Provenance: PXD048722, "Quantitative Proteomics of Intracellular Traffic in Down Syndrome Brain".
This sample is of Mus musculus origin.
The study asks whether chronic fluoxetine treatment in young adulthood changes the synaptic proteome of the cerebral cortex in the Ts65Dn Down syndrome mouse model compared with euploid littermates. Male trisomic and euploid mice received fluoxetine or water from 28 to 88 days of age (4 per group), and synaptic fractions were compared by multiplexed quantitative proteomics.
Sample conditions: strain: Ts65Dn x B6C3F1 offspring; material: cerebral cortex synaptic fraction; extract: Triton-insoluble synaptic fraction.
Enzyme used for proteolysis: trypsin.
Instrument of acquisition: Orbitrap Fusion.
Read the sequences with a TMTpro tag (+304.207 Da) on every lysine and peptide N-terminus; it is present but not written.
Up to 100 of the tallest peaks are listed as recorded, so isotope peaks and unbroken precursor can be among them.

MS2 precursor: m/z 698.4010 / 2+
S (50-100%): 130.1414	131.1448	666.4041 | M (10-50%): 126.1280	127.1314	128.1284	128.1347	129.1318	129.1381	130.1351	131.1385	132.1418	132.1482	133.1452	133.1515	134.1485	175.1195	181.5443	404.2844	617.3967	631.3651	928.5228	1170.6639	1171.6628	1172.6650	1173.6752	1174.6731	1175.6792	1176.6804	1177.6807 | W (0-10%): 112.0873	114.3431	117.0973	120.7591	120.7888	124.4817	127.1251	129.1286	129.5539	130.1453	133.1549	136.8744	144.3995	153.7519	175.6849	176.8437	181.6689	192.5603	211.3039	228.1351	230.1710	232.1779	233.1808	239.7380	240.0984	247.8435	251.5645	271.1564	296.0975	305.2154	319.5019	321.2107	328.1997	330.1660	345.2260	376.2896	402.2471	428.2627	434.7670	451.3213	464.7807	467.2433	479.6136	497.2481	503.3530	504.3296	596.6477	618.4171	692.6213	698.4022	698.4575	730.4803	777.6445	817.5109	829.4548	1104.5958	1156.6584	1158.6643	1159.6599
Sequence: VVNISSM[Oxidation]LGR (99%)
Mods: oxidation on M7
Molecular formula: C53[13C]7H107N15[15N]2O18S
Theoretical neutral mass: 1394.7876 Da
Error: -0.1 ppm
Source protein: D-beta-hydroxybutyrate dehydrogenase, mitochondrial (Bdh1, Q80XN0)
Species: Mus musculus
Order not fixed by the main ion series: S6-M7, L8-G9
Matched peaks:
112.0873	Imm-R-NH3
126.1280	reporter ion
127.1251	reporter ion
127.1314	reporter ion
128.1284	reporter ion
128.1347	reporter ion
129.1286	reporter ion
129.1318	reporter ion
129.1381	reporter ion
130.1351	reporter ion
130.1414	reporter ion
130.1453	reporter ion
131.1385	reporter ion
131.1448	reporter ion
132.1418	reporter ion
132.1482	reporter ion
133.1452	reporter ion
133.1515	reporter ion
133.1549	reporter ion
134.1485	reporter ion
175.1195	y1+
305.2154	whole tag
328.1997	y3-NH3+
345.2260	y3+
376.2896	a1+
404.2844	b1+
428.2627	y4-CH4SO+
503.3530	b2+
617.3967	b3+
666.4041	precursor-CH4SO++
698.4022	precursor++
730.4803	b4+
817.5109	b5+
829.4548	y8-CH4SO+
928.5228	y9-CH4SO+